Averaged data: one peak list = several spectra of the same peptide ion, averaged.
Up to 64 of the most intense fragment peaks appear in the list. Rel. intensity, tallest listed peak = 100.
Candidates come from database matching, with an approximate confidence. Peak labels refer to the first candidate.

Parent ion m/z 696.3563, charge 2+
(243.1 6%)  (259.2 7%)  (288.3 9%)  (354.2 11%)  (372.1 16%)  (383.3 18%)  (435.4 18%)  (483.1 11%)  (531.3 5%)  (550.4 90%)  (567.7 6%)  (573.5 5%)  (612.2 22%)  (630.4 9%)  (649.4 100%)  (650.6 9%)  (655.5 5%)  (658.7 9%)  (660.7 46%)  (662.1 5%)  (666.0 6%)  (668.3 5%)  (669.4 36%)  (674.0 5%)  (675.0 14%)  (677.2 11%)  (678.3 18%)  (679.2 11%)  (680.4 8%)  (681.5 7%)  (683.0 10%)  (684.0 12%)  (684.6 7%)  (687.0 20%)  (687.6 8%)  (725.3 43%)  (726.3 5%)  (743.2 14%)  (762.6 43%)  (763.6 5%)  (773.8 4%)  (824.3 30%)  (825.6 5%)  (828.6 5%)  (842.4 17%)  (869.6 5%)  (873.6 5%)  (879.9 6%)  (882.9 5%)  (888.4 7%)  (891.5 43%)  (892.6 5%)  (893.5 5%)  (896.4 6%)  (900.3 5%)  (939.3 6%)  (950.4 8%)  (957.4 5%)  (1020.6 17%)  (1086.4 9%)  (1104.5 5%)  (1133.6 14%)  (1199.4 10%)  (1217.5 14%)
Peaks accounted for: y2 (288.3), y3 (435.4), y4 (550.4), y5 (649.4), y6 (762.6), y7 (891.5), y8 (1020.6), y9 (1133.6), b2 (259.2), b3 (372.1), b5 (630.4), b6 (743.2), b7 (842.4), b8 (957.4), b9 (1104.5), b10 (1217.5), y7-H2O (873.6), b3-H2O (354.2), b4-H2O (483.1), b5-H2O (612.2), b6-H2O (725.3), b7-H2O (824.3), b8-H2O (939.3), b9-H2O (1086.4), y5 isotope (650.6), b6-H2O isotope (726.3), y6 isotope (763.6), y7 isotope (892.6)
Top hit: EELEEIVDFLR, confident, 99%
Modified residues: none
Cleavages seen: 9 of 10
Taxon: Schizosaccharomyces pombe
Order not shown by the fragments: none

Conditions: The sample analysed here came from Schizosaccharomyces pombe. Method used for fragmentation: CID. Expect fragment mass errors of up to 0.5 m/z.